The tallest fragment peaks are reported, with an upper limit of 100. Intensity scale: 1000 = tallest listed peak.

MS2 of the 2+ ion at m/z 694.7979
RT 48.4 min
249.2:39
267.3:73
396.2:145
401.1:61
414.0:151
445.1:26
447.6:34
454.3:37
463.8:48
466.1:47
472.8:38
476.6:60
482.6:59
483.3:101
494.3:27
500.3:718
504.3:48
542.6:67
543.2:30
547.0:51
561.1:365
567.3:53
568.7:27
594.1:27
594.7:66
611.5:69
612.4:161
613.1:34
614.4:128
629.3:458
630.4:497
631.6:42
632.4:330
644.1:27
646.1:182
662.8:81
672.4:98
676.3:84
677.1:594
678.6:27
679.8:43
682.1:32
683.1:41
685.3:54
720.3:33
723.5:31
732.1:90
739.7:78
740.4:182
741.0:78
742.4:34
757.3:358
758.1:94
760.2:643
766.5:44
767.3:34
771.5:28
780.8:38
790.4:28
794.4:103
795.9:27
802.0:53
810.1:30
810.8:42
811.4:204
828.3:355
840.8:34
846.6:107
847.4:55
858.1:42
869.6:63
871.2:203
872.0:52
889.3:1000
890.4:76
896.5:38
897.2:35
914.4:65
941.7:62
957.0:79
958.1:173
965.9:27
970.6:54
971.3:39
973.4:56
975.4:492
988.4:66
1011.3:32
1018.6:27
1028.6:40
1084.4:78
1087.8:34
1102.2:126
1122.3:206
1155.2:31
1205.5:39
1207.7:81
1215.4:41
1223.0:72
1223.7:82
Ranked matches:
#1 NATNVEQSMFTM(ox), 0.50
#2 NATNVEQSFMTM(ox), 0.20
Peak annotations (top candidate): y(7) 889.3, b(5) 500.3, y(6) 760.2, b(9) 975.4, b(6) 629.3, b(7) 757.3, y(5) 632.4, b(10) 1122.3, y(7)-H2O 871.2, b(7)-NH3 740.4, y(3) 414.0, y(3)-H2O 396.2, y(9) 1102.2, b(5)-NH3 483.3, b(7) isotope 758.1, b(11) 1223.7, y(9)-H2O 1084.4, y(7) isotope 890.4, y(8) 988.4, b(4) 401.1, b(11)-H2O 1205.5

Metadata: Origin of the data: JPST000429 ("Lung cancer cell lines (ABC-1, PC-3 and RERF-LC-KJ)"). organism=Homo sapiens. Conditions of this sample: strain: RERF-LC-KJ; material: cells; health: lung adenocarcinoma. Enzyme: trypsin. Tandem mass spectra were obtained on LTQ Orbitrap by means of CID fragmentation. The fragment scans are low resolution (about ±0.5 m/z).